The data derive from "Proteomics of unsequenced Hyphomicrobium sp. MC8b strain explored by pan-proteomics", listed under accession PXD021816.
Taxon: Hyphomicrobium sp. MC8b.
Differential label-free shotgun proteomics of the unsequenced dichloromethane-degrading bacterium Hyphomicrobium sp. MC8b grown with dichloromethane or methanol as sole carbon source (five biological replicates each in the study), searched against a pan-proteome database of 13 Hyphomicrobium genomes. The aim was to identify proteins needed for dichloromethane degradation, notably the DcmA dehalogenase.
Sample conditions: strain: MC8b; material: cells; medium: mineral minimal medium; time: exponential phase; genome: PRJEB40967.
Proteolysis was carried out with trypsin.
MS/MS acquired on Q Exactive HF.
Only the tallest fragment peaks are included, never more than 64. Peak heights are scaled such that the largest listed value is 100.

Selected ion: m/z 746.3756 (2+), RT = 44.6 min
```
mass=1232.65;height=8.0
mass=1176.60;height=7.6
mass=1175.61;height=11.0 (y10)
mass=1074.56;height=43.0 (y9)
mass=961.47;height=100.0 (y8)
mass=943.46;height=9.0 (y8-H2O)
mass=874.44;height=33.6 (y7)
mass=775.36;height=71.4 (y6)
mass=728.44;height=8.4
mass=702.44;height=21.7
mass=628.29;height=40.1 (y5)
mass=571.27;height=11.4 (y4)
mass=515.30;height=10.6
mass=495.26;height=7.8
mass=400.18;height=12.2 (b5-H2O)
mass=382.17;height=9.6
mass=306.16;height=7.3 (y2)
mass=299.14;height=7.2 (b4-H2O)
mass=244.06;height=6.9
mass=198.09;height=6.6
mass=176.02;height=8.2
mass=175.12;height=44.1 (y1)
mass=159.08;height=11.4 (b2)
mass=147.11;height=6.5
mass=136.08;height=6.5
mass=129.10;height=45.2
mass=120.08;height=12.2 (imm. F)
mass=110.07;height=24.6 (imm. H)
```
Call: TGTGTLSVFGHQMR (confident)
Modifications: none
Calculated monoisotopic mass: 1490.7300 Da
Precursor mass error: +4.5 ppm
Share of listed intensity explained: 74%
Bond coverage: 10 of 13